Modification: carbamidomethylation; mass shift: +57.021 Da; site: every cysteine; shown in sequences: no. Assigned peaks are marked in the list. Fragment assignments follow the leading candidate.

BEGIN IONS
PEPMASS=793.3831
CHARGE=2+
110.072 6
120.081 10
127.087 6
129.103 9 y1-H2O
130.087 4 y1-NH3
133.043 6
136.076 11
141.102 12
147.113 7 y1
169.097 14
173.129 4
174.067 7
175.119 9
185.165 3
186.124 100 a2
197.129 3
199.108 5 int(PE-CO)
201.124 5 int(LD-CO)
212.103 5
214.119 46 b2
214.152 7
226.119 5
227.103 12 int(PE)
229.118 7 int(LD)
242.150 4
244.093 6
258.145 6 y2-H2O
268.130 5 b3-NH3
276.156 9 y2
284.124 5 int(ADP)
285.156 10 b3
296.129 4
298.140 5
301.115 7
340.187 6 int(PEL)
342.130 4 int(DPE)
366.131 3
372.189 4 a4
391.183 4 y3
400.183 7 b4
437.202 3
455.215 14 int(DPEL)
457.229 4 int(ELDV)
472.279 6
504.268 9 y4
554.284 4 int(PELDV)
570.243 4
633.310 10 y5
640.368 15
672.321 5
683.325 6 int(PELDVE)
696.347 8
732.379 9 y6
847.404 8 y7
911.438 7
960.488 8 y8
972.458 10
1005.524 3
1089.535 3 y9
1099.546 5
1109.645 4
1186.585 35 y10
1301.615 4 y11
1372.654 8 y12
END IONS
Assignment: NVADPELDVELN(deam)EK [very high, 99%]
PTMs: deamidation on N12 | Monoisotopic mass: 1584.7519 Da | Mass error: -0.2 ppm | Matched intensity: 64% | Bonds covered: 12 of 13 | Measured neutral mass: 1584.752 Da | Residues the ladder does not order: N1-V2

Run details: Species listed for the study: Spodoptera frugiperda and Trichoplusia ni. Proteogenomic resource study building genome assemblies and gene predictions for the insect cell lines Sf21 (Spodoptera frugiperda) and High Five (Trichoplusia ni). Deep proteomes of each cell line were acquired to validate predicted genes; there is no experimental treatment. The sample: strain: Sf21; material: cells; extract: tryptic peptides, high pH reversed-phase prefractionated; method: MaxQuant Andromeda peak list, HCD FTMS. Digest: trypsin. The peak lists were processed by MaxQuant, which moves fragments of known charge to their 1+ m/z.